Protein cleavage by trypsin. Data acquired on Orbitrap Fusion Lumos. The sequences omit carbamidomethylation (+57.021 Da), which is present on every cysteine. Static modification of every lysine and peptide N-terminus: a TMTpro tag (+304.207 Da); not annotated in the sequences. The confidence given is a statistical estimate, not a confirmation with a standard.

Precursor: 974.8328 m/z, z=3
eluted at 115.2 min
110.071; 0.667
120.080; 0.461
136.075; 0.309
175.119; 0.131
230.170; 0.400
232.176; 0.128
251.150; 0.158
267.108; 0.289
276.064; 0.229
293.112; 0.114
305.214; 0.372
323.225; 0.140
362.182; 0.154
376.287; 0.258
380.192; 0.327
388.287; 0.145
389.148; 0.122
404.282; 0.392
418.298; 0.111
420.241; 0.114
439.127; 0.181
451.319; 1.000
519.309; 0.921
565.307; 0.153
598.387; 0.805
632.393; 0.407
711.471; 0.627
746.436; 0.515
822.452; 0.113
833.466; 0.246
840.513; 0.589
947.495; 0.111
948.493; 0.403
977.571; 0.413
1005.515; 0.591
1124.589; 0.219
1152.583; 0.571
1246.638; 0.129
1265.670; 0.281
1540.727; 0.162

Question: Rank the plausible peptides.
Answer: VDLNSN(+0.98)GFICDYELHELFK [0.99]

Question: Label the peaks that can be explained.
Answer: {"451.319": "y(1)", "519.309": "b(2)", "598.387": "y(2)", "110.071": "imm(H)", "711.471": "y(3)", "1005.515": "b(7)", "840.513": "y(4)", "1152.583": "b(8)", "746.436": "b(4)", "120.080": "imm(F)", "977.571": "y(5)", "632.393": "b(3)", "948.493": "b(6)", "404.282": "b(1)", "305.214": "intact tag", "380.192": "int ELH", "136.075": "imm(Y)", "267.108": "int HE", "1265.670": "b(9)", "376.287": "a(1)", "833.466": "b(5)", "276.064": "int CD", "1124.589": "a(8)", "439.127": "int CDY", "1540.727": "b(11)", "251.150": "int LH", "362.182": "int ELH-H2O", "389.148": "int ICD", "293.112": "int YE"}

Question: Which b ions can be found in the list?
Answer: b1, b2, b3, b4, b5, b6, b7, b8, b9 and b11.

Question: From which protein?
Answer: Plastin-3 (Pls3, Q99K51), residues 24 to 42.

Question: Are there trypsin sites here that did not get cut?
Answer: The peptide contains none.